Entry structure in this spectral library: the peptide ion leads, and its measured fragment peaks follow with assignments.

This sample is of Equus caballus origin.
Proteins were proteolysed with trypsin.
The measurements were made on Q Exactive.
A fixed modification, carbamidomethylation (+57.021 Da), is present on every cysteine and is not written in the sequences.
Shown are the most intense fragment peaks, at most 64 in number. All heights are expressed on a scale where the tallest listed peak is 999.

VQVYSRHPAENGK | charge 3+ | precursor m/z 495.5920
mz:101.07 int:230 immonium Q
mz:101.11 int:92 immonium K
mz:110.07 int:636 immonium H
mz:115.09 int:123
mz:117.10 int:955
mz:120.08 int:375
mz:127.05 int:124
mz:129.07 int:83
mz:129.10 int:999 y1-H2O
mz:130.09 int:472 y1-NH3
mz:136.08 int:677 immonium Y
mz:141.07 int:236
mz:141.10 int:191 int. PA-CO
mz:143.12 int:177
mz:145.06 int:85
mz:147.11 int:584 y1
mz:159.08 int:120
mz:169.10 int:246 int. PA
mz:173.06 int:108
mz:182.13 int:177
mz:183.11 int:310
mz:186.12 int:189 y2-H2O
mz:187.11 int:88 y2-NH3
mz:194.08 int:253
mz:200.14 int:389 a2
mz:204.13 int:588 y2
mz:210.12 int:103 b2-H2O
mz:211.11 int:396 b2-NH3
mz:228.13 int:784 b2
mz:235.14 int:230
mz:251.15 int:98
mz:262.14 int:122
mz:283.14 int:112
mz:298.14 int:96 int. PAE
mz:301.15 int:180 y3-NH3
mz:307.14 int:257
mz:308.16 int:87 y6²⁺
mz:308.68 int:89
mz:318.18 int:334 y3
mz:406.21 int:119
mz:407.20 int:144 int. YSR
mz:412.18 int:169 int. PAEN
mz:429.21 int:110 y4-H2O
mz:447.22 int:147 y4
mz:447.73 int:85
mz:456.90 int:120
mz:498.25 int:115 y9²⁺
mz:506.27 int:266 int. VYSR
mz:518.25 int:187 y5
mz:544.26 int:121 int. YSRH
mz:571.27 int:180 y10-NH3²⁺
mz:579.79 int:299 y10²⁺
mz:598.28 int:127 y6-NH3
mz:615.30 int:342 y6
mz:617.30 int:168
mz:620.80 int:99 y11-NH3²⁺
mz:629.32 int:205 y11²⁺
mz:643.33 int:151
mz:684.84 int:119 y12-NH3²⁺
mz:685.34 int:146 y12-NH3²⁺ iso1
mz:733.40 int:140 b6
mz:754.36 int:209
mz:940.46 int:110
mz:1158.56 int:94 y10
Conf.: confident, 99%

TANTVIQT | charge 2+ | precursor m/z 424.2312
mz:101.07 int:760 immonium Q
mz:102.06 int:416 y1-H2O
mz:110.07 int:242
mz:116.02 int:69
mz:120.07 int:988 y1
mz:120.08 int:180
mz:129.07 int:135
mz:129.10 int:408
mz:130.05 int:95
mz:130.09 int:271
mz:131.12 int:74
mz:133.04 int:181
mz:136.08 int:139
mz:143.12 int:703
mz:145.10 int:999 a2
mz:147.11 int:337
mz:171.08 int:60
mz:173.09 int:433 b2
mz:173.13 int:130 int. TV-CO
mz:183.11 int:110 int. TV-H2O
mz:185.09 int:104
mz:186.09 int:77 int. AN
mz:188.10 int:93 int. NT-CO
mz:198.09 int:448 int. NT-H2O
mz:201.12 int:171 int. TV
mz:212.10 int:202
mz:213.09 int:416
mz:215.14 int:74
mz:216.10 int:372 int. NT
mz:227.14 int:65
mz:230.06 int:98
mz:230.11 int:568 y2-H2O
mz:230.13 int:79
mz:231.10 int:416 y2-NH3
mz:240.13 int:72
mz:242.15 int:136 int. IQ
mz:242.19 int:110
mz:248.12 int:83 y2
mz:248.16 int:115
mz:258.14 int:113
mz:269.12 int:192 b3-H2O
mz:269.16 int:68
mz:275.08 int:104
mz:276.15 int:97
mz:287.13 int:283 b3
mz:287.17 int:73
mz:297.16 int:282 int. NTV-H2O
mz:298.14 int:115
mz:315.17 int:212 int. NTV
mz:326.17 int:69
mz:341.18 int:108
mz:343.20 int:123 y3-H2O
mz:347.19 int:132
mz:352.16 int:76
mz:368.19 int:73
mz:370.17 int:599 b4-H2O
mz:388.18 int:332 b4
mz:441.25 int:107
mz:442.23 int:88
mz:451.23 int:87
mz:459.26 int:84 a5
mz:469.24 int:321 b5-H2O
mz:487.25 int:98 b5
mz:577.32 int:99
Conf.: confident, 99%